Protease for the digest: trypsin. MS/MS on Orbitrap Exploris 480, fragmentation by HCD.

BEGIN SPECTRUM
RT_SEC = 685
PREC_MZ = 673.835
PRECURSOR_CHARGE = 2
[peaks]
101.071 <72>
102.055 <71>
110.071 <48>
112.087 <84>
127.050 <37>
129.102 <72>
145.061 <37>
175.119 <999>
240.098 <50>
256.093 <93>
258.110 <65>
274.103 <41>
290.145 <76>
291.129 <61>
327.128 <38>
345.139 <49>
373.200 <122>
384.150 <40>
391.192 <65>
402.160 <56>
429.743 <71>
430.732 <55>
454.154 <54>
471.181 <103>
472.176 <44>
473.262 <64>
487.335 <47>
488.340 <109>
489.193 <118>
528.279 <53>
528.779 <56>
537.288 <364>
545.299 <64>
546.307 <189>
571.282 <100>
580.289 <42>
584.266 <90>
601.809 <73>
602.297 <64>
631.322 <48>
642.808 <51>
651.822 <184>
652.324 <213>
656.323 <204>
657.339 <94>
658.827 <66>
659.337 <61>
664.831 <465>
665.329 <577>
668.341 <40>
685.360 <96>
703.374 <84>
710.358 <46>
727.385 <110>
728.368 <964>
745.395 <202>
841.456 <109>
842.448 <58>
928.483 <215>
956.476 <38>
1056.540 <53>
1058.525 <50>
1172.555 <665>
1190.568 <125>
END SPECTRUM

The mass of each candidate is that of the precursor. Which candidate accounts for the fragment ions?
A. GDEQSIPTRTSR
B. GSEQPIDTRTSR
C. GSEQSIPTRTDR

The answer is C, GSEQSIPTRTDR. Matched ions (b and y): 2 for A, 8 for B and 15 for C.

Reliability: confident
Assignments: 101.071 is immonium Q; 102.055 is immonium E; 112.087 is immonium R-NH3; 127.050 is b2-H2O; 145.061 is b2; 175.119 is y1; 240.098 is internal EQ-H2O; 256.093 is b3-H2O; 258.110 is internal EQ; 274.103 is b3; 290.145 is y2; 327.128 is internal SEQ-H2O; 345.139 is internal SEQ; 373.200 is y6²⁺; 384.150 is b4-H2O; 391.192 is y3; 402.160 is b4; 429.743 is y7²⁺; 471.181 is b5-H2O; 473.262 is y8²⁺; 489.193 is b5; 528.279 is y9-H2O²⁺; 528.779 is y9-NH3²⁺; 537.288 is y9²⁺; 571.282 is internal PTRTD; 584.266 is b6-H2O; 601.809 is y10²⁺; 664.831 is precursor-H2O²⁺; 665.329 is precursor-H2O²⁺ M+1; 727.385 is y6-H2O; 728.368 is y6-NH3; 745.395 is y6; 841.456 is y7-NH3; 928.483 is y8-NH3; 956.476 is b9; 1056.540 is y9-NH3; 1172.555 is b11